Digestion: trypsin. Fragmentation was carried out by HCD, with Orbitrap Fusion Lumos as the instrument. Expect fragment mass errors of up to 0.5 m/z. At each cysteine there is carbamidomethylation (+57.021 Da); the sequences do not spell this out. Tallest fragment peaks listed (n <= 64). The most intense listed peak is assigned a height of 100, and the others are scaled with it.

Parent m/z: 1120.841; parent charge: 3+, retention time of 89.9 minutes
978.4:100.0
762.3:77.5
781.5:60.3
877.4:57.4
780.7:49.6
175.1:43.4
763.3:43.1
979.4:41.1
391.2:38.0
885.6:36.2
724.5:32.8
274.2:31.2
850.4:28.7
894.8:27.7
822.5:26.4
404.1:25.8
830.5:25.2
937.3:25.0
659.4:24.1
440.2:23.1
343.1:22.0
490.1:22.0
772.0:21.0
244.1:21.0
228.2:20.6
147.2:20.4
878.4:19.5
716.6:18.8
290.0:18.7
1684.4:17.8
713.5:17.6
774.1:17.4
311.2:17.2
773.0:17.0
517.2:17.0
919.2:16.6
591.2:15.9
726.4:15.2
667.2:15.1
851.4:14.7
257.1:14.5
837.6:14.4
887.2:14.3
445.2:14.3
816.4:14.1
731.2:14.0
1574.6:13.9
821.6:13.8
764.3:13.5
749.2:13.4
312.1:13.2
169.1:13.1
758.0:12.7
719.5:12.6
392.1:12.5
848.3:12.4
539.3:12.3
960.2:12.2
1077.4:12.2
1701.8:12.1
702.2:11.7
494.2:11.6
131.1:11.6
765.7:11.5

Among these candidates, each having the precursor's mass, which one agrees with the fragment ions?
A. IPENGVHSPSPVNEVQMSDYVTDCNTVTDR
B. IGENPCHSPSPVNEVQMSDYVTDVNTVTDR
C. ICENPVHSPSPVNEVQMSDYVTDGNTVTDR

C: ICENPVHSPSPVNEVQMSDYVTDGNTVTDR. Matched b and y ions per candidate: 7 for A, 6 for B and 22 for C.

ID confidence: 99%
Assignments:
ion	m/z
y1	175.1
b2	274.2
y2	290.0
y3	391.2
y3+i	392.1
y4 or y9(2+)	490.1
b4	517.2
y10(2+)	539.3
y5	591.2
b12(2+)	659.4
b13(2+)	716.6
y7	762.3
y7+i	763.3
b14(2+)	780.7
b15-18(2+)	821.6
b15(2+)	830.5
b7	850.4
y8	877.4
y8+i	878.4
b16-18(2+)	885.6
b16(2+)	894.8
b8	937.3
b17(2+)	960.2
y9	978.4
y9+i	979.4
y10	1077.4
y15	1701.8